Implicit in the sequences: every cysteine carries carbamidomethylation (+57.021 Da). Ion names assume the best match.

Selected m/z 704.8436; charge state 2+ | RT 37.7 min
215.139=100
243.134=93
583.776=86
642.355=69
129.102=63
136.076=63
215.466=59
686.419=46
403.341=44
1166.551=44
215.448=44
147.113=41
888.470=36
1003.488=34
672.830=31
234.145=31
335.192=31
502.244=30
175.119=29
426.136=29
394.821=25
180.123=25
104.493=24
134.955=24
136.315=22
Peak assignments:
y1-H2O+ 129.102
imm. Y 136.076
y1+ 147.113
a2+ 215.139
y2+ 234.145
b2+ 243.134
y3+ 335.192
int YDM[+15.9949] 426.136
y9++ 502.244
y10++ 583.776
y6+ 642.355
y8+ 888.470
y9+ 1003.488
y10+ 1166.551
Potential peptides:
- LEYDM[+15.9949]VGHITSK (99%)
PTMs: oxidation on M5 | Formula: C61H97N15O21S | Calculated monoisotopic mass: 1407.6704 Da | Matched intensity: 67% | Cleavages seen: 7 of 11 | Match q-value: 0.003 | Source protein: DNA mismatch repair protein PMS1 (PMS1, P14242) | Location: 123-134 | Species: Saccharomyces cerevisiae | Observed mass: 1407.673 Da

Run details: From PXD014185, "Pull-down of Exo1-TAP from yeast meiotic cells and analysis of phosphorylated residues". Organism of origin: Saccharomyces cerevisiae. Experimental condition: strain: VBD2070; material: meiotic cells; genotype: ndt80 deletion, Exo1-TAP, inducible CDC5; treatment: CDC5 induction; time: 8 h 15 min in meiosis (1 h 15 min after CDC5 induction); medium: sporulation medium; extract: Exo1-TAP pull-down, excised gel band. Digestion was done with trypsin. Instrument used: Q Exactive HF-X. Fragmentation used: HCD.